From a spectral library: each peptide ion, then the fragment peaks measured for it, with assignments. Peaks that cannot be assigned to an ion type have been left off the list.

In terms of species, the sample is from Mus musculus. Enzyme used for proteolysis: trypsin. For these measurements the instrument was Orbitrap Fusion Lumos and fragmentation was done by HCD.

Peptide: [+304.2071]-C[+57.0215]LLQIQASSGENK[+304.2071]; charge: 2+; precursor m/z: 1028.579
242.151	8	int. LQ
305.215	21	tag ion
437.251	18	a1
451.322	29	y1
465.245	74	b1
550.336	21	a2
565.363	34	y2
578.330	58	b2
663.420	23	a3
691.415	80	b3
751.426	24	y4
791.479	23	a4
819.473	100	b4
838.456	32	y5
925.492	28	y6
932.555	45	b5
996.530	32	y7
1060.613	37	b6
1107.554	14	y8-NH3
1124.590	35	y8
1131.653	17	b7
1237.671	22	y9
1365.732	17	y10
Match confidence: 90%

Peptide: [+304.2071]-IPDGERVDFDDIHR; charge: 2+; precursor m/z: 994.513
110.071	13	Imm-H
158.092	6	y1-NH3
175.119	89	y1
251.150	7	int. IH
295.152	11	y2-NH3
305.215	25	tag ion
312.179	10	y2
343.173	4	int. GER
390.304	42	a1
408.237	6	y3-NH3
418.299	65	b1
425.262	100	y3
523.263	7	y4-NH3
540.289	60	y4
586.794	4	y9(2+)
630.378	26	b3
655.317	4	y5
670.819	5	y11-H2O(2+)
679.827	85	y11(2+)
782.385	15	b11(2+)
785.867	13	y13(2+)
802.385	47	y6
907.454	6	b13(2+)
917.416	9	y7
972.544	5	b6
985.508	31	precursor-H2O(2+)
1016.480	8	y8
1186.640	37	b8
1340.636	6	y11-H2O
1341.621	10	y11-NH3
1358.645	9	y11
1448.734	34	b10
1553.696	10	y13-NH3
1563.763	43	b11
1785.907	5	a13
1813.901	11	b13
Match confidence: 99%

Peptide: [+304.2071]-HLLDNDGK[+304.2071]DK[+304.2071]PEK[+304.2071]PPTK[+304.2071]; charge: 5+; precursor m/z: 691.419
305.214	40	tag ion
373.739	15	y4(2+)
414.278	15	a1
442.273	34	b1
451.320	35	y1
552.368	9	y2
555.357	21	b2
649.421	19	y3
659.403	7	int. K[+304.2071]PE
668.443	8	b3
702.940	20	y7(2+)
746.474	100	y4
783.470	30	b4
808.948	19	b9(2+)
1012.540	28	b6
Match confidence: 99%

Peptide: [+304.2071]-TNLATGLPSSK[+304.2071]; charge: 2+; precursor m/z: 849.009
305.215	9	tag ion
406.265	9	b1
451.321	18	y1
520.305	21	b2
605.394	13	a3
633.391	19	b3
704.427	28	b4
722.438	100	y4
805.474	15	b5
862.502	35	b6
892.545	16	y6
975.586	46	b7
1064.629	16	y8
Match confidence: 99%